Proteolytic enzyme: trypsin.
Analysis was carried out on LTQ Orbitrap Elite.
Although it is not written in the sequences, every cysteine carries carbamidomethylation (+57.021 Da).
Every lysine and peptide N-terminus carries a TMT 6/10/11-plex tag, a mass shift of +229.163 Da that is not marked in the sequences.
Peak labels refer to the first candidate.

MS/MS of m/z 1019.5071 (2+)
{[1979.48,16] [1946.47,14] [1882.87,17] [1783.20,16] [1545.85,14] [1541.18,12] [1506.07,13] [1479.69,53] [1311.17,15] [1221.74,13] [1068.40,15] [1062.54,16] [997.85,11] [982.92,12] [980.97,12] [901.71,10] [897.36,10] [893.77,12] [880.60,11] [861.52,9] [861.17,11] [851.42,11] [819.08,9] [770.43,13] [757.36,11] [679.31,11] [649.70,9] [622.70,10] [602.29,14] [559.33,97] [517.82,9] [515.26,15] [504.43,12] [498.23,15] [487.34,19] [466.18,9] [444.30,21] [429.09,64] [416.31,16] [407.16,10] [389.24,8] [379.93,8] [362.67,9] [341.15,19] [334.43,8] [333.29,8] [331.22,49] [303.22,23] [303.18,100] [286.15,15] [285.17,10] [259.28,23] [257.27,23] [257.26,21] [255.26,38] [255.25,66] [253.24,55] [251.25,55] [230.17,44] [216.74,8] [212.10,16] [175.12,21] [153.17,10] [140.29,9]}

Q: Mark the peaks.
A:
* 175.12 = y1 +R
* 303.18 = y2 +Q
* 515.26 = y4 +PD
* 602.29 = y5 +S
* 1479.69 = y12
* 331.22 = b1 +T
* 444.30 = b2 +L
* 559.33 = b3 +D
* 770.43 = b5 +PN
* 1062.54 = b7 +EY
* 285.17 = y2-H2O
* 286.15 = y2-NH3
* 498.23 = y4-NH3
* 303.22 = a1
* 416.31 = a2
* 341.15 = internal PNE
* 407.16 = internal NEY
* 230.17 = intact tag

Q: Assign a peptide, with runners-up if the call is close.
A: TLDPNEYFNLSPDQR
Est. probability: 99%

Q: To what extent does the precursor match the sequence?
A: Error -0.5 ppm vs. calculated m/z 1019.5076.

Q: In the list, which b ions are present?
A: b1, b2, b3, b5 and b7.

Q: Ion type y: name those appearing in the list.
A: y1, y2, y4, y5 and y12.

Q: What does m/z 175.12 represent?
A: The ion y1 gives the peak at m/z 175.12; it corresponds to the last residue (R), charge 1+.